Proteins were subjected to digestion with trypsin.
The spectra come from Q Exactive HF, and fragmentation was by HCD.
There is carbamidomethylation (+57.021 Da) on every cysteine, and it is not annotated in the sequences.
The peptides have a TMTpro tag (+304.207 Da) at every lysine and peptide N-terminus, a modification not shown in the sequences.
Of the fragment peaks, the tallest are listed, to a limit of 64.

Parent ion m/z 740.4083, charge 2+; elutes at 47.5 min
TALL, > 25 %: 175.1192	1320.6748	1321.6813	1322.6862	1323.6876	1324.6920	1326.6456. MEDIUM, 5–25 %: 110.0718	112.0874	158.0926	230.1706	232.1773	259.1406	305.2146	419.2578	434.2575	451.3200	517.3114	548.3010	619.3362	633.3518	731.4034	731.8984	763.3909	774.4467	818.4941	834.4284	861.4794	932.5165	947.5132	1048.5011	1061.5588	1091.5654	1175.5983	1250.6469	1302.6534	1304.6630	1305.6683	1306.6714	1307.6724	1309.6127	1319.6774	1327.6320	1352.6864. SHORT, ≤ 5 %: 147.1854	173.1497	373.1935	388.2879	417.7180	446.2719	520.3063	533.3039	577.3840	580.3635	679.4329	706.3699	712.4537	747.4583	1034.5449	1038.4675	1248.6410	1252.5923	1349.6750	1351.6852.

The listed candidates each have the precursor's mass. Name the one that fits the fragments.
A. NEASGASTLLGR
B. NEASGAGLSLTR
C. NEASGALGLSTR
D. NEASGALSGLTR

Chosen: D (NEASGALSGLTR). Matched b and y ions per candidate: 11 for A, 12 for B, 13 for C and 16 for D.

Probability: 0.99
Marked peaks: 112.0874 [imm. R-NH3]; 158.0926 [y1-NH3]; 175.1192 [y1]; 259.1406 [y2-NH3]; 305.2146 [cleaved tag]; 419.2578 [b1]; 446.2719 [y4]; 520.3063 [a2]; 533.3039 [y5]; 548.3010 [b2]; 619.3362 [b3]; 706.3699 [b4]; 731.4034 [p-H2O++]; 731.8984 [p-NH3++]; 763.3909 [b5]; 774.4467 [y8]; 834.4284 [b6]; 861.4794 [y9]; 932.5165 [y10]; 947.5132 [b7]; 1034.5449 [b8]; 1061.5588 [y11]; 1091.5654 [b9]